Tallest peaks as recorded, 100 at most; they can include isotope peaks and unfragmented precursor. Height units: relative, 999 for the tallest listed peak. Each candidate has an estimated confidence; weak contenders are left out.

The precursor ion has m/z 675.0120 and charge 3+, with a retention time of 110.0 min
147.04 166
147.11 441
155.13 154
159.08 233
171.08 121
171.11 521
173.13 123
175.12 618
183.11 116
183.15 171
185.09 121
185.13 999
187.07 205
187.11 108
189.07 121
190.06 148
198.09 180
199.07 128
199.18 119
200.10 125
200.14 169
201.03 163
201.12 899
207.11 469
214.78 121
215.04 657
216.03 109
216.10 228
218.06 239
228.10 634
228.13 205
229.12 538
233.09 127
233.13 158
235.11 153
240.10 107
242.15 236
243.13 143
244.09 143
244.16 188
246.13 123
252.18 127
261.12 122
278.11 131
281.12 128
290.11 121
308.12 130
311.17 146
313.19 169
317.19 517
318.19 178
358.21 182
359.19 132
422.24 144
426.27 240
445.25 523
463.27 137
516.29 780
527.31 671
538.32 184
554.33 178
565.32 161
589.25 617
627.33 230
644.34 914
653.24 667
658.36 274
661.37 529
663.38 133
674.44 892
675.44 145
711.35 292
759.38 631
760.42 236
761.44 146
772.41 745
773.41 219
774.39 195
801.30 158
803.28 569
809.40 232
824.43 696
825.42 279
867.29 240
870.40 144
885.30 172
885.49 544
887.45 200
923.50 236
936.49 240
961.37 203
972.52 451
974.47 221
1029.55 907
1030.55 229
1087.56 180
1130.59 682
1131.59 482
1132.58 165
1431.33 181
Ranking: {"VQ(+0.98)EQVHTLLSQDQAQAAR": "highly likely, 85%", "VQEQ(+0.98)VHTLLSQDQAQAAR": "less likely, 15%"}
These differ only in where the modification sits.
Mods: deamidation on Q2; Formula: C84H139N27O31; Matched intensity: 27%; Bond coverage: 10 of 17; Protein: Cytoskeleton-associated protein 4 (CKAP4, Q07065); Position in protein: 506-523; Residues the ladder does not order: V1-Q2, E3-L8
Interpreted peaks, taking the likeliest candidate:
175.12: y1
201.12: a2
229.12: b2
317.19: y3
318.19: y3 13C
445.25: y4
516.29: y5
627.33: y6-NH3
644.34: y6
711.35: y13-NH3++
759.38: y7
760.42: y14-H2O++
824.43: y15-H2O++
870.40: y8-NH3
887.45: y8
936.49: b8
974.47: y9
1087.56: y10

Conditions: Organism: Homo sapiens. Experimental condition: method: SILAC spike-in standard, Q Exactive LC-MS/MS. Digestion protease: trypsin. Which fragmentation method? HCD.